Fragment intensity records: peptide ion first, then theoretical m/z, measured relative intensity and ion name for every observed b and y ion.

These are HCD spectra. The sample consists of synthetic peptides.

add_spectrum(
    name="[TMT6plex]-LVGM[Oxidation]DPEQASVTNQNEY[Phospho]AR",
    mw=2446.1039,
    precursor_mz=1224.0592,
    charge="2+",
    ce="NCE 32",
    mz_array=[175.119,246.156,343.254,442.323,489.186,499.344,618.228,646.380,732.271,761.406,843.860,860.330,974.373,987.502,1075.420,1115.560,1186.598,1261.521,1273.630,1332.558,1372.698,1460.617,1473.746,1587.789,1686.712,1801.739],
    intensity_array=[200,60,579,549,140,160,60,80,110,999,20,10,110,80,180,70,70,110,50,80,30,10,20,20,509,20],
    assignment=["y(1)","y(2)","b(1)","b(2)","y(3)","b(3)","y(4)","b(4)","y(5)","b(5)","y(14)(2+)","y(6)","y(7)","b(7)","y(8)","b(8)","b(9)","y(10)","b(10)","y(11)","b(11)","y(12)","b(12)","b(13)","y(14)","y(15)"]
)

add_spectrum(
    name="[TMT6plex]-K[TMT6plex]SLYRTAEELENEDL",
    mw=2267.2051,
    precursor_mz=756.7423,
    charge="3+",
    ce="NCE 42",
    mz_array=[132.102,247.129,294.218,337.734,394.276,475.807,553.858,587.428,604.382,639.900,674.460,704.422,768.943,787.544,825.485,890.006,947.028,1069.062],
    intensity_array=[719,420,120,130,210,170,150,160,60,90,60,609,999,60,210,230,130,20],
    assignment=["y(1)","y(2)","b(1)(2+)","b(2)(2+)","b(3)(2+)","b(4)(2+)","b(5)(2+)","b(1)","b(6)(2+)","b(7)(2+)","b(2)","b(8)(2+)","b(9)(2+)","b(3)","b(10)(2+)","b(11)(2+)","b(12)(2+)","b(14)(2+)"]
)

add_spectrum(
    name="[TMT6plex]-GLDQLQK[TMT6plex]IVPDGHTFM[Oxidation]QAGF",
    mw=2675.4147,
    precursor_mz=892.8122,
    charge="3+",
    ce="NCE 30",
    mz_array=[422.203,515.303,569.239,621.385,677.927,727.461,833.501,862.011,884.504,930.541,981.065,1054.599,1223.515],
    intensity_array=[62,250,125,250,437,999,312,312,62,187,125,62,125],
    assignment=["y(4)","b(3)","y(5)","b(7)(2+)","b(8)(2+)","b(9)(2+)","b(11)(2+)","b(12)(2+)","b(6)","b(13)(2+)","b(14)(2+)","b(15)(2+)","y(11)"]
)

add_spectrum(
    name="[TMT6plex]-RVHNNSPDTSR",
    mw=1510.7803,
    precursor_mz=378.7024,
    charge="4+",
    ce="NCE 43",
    mz_array=[175.119,193.639,208.138,262.151,311.703,363.199,368.724,386.271,425.746,478.226,485.340,575.278],
    intensity_array=[889,260,190,470,789,999,739,170,370,360,200,180],
    assignment=["y(1)","b(1)(2+)","b(3)(3+)","y(2)","b(3)(2+)","y(3)","b(4)(2+)","b(1)","b(5)(2+)","y(4)","b(2)","y(5)"]
)

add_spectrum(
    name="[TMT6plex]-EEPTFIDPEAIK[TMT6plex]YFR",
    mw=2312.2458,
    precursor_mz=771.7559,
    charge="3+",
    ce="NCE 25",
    mz_array=[175.119,359.213,488.255,513.819,626.866,684.380,833.424,913.506,915.008,946.508,978.027,1061.535,1070.074,1252.725,1287.631],
    intensity_array=[20,10,50,30,999,10,20,40,10,10,10,450,20,10,10],
    assignment=["y(1)","b(1)","b(2)","y(6)(2+)","y(8)(2+)","y(9)(2+)","b(5)","y(13)(2+)","b(12)(2+)","b(6)","y(14)(2+)","b(7)","b(14)(2+)","y(8)","b(9)"]
)

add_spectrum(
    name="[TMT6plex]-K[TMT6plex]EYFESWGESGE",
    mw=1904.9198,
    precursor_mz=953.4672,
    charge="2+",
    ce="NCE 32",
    mz_array=[148.060,205.082,292.114,421.157,478.178,587.428,621.842,664.257,714.882,716.471,743.393,751.289,807.914,851.430,879.534,879.941,1026.602,1155.645,1242.677,1428.756,1485.778,1614.820],
    intensity_array=[220,200,280,20,80,190,999,90,340,180,659,40,879,320,180,150,160,330,270,40,50,30],
    assignment=["y(1)","y(2)","y(3)","y(4)","y(5)","b(1)","b(6)(2+)","y(6)","b(7)(2+)","b(2)","b(8)(2+)","y(7)","b(9)(2+)","b(10)(2+)","b(3)","b(11)(2+)","b(4)","b(5)","b(6)","b(7)","b(8)","b(9)"]
)